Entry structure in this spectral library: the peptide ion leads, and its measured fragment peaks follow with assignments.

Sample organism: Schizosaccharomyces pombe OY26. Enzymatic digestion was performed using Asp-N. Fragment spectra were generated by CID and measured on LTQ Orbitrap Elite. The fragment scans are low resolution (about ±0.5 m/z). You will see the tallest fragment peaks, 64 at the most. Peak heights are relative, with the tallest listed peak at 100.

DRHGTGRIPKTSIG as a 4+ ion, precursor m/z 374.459
```text
(344.3,100.0) "y10+++"
(348.8,71.6)
(339.9,29.1)
(270.0,10.2)
(464.9,8.9) "y9++"
(430.4,8.2) "b12-H2O+++"
(346.8,6.9)
(459.1,6.0)
(436.3,5.8)
(424.4,5.5)
(316.1,5.4)
(322.7,5.3)
(269.0,4.9)
(329.0,4.7)
(205.0,4.7)
(345.6,4.6)
(407.4,4.6)
(409.4,4.6)
(335.5,4.5)
(416.1,4.3)
(401.7,4.1)
(468.2,3.8)
(418.5,3.8)
(341.3,3.7)
(333.1,3.7)
(543.8,3.7)
(386.6,3.6)
(191.0,3.6)
(342.2,3.5)
(447.5,3.4)
(395.4,3.3)
(453.2,3.1)
(415.1,3.0)
(560.0,2.9)
(319.9,2.9)
(462.2,2.8)
(268.0,2.8)
(421.3,2.8)
(492.3,2.6)
(336.7,2.5)
(441.0,2.5)
(255.1,2.4)
(434.3,2.4)
(318.2,2.3)
(390.8,2.3)
(261.0,2.2)
(337.8,2.2)
(349.7,2.2)
(405.7,2.1)
(473.9,2.1)
(483.3,2.0)
(504.3,2.0)
(429.8,1.9)
(515.2,1.9)
(201.1,1.8)
(347.5,1.8)
(413.3,1.7)
(333.8,1.7)
(397.1,1.7)
(456.2,1.6)
(417.1,1.6)
(438.0,1.6)
(327.4,1.6)
(281.1,1.6)
```
Confidence: 0.99

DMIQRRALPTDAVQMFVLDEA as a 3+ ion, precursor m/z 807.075
```text
(987.3,100.0) "b17++"
(937.6,65.5) "b16++"
(864.1,58.2) "b15++"
(1043.8,51.8) "b18++"
(915.8,32.4)
(734.5,30.5) "b13++ or b19+++"
(777.5,23.2) "b20+++"
(1101.7,21.4)
(649.6,16.9) "b11++"
(658.5,16.3) "b17+++"
(1100.9,14.8) "b19++"
(625.6,9.8) "b16+++"
(928.3,8.8)
(863.3,8.4)
(685.3,8.3) "b12++"
(955.5,8.1)
(912.4,7.7)
(986.6,7.6)
(953.5,7.6)
(492.7,7.5)
(857.7,6.8)
(989.8,6.7)
(850.0,6.7)
(884.4,6.6)
(900.9,6.0)
(855.1,6.0)
(958.1,5.9)
(984.4,5.8)
(1045.1,5.8)
(945.6,5.7)
(693.4,5.7) "y6"
(848.1,5.7)
(812.6,5.6)
(946.5,5.6)
(903.1,5.5)
(952.3,5.4)
(899.2,5.4)
(767.1,5.4)
(913.8,5.3)
(1031.8,5.2)
(977.8,5.2)
(922.4,5.1)
(860.7,5.1)
(768.4,5.0)
(726.9,5.0)
(858.9,4.9)
(911.4,4.9)
(772.0,4.9)
(859.6,4.7)
(851.0,4.7)
(887.0,4.6)
(923.6,4.6)
(865.7,4.6)
(759.8,4.6)
(871.8,4.6)
(872.8,4.6)
(967.7,4.5)
(964.0,4.5)
(815.2,4.4)
(881.7,4.4)
(930.2,4.4)
(757.7,4.4)
(846.2,4.4)
(973.6,4.4)
```
Confidence: 0.99

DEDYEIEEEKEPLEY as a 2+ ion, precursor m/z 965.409
```text
(1409.6,100.0) "b11"
(874.9,78.9) "b14++"
(1152.5,35.4) "b9"
(521.3,35.2) "y4"
(1410.5,34.8) "b11 13C"
(1165.5,29.9) "y9"
(1619.7,28.8) "b13"
(1036.8,28.2)
(907.4,25.7) "y7"
(1620.8,25.6) "b13 13C"
(778.5,24.3) "y6"
(810.3,24.2) "b13++"
(866.1,22.5)
(984.4,21.1)
(894.3,20.5) "b7"
(1023.3,18.3) "b8"
(652.4,17.0) "b5"
(765.3,15.9) "b6"
(855.4,15.6)
(1166.5,11.5) "y9 13C"
(875.6,11.1)
(1278.6,10.9) "y10"
(873.0,10.9)
(340.1,10.0)
(1048.5,9.7)
(1147.5,9.0) "y9-H2O"
(1280.5,9.0) "b10"
(1281.3,8.9)
(1391.6,8.3) "b11-H2O"
(1491.7,8.3)
(650.5,8.0)
(856.8,7.9)
(293.1,7.8) "y2-H2O"
(925.3,7.7)
(801.6,7.5)
(818.4,7.5)
(861.0,7.5)
(891.2,7.3)
(708.4,7.2)
(1153.7,7.2)
(1050.0,6.9)
(985.9,6.8)
(908.4,6.8) "y7 13C"
(779.4,6.8) "y6 13C"
(1032.8,6.6)
(1014.1,6.4)
(919.5,6.4)
(1027.5,6.4)
(1070.8,6.4)
(503.4,6.4)
(1024.5,6.3)
(1020.2,6.3)
(360.1,6.3) "b3"
(1018.4,6.2) "y8-H2O"
(1097.5,6.1)
(726.5,6.1)
(753.2,6.1)
(1279.7,5.8) "y10 13C"
(597.4,5.8)
(1131.7,5.6)
(1392.7,5.5) "b11-H2O 13C"
(910.3,5.5)
(766.4,5.5) "b6 13C"
(920.9,5.3)
```
Confidence: 0.99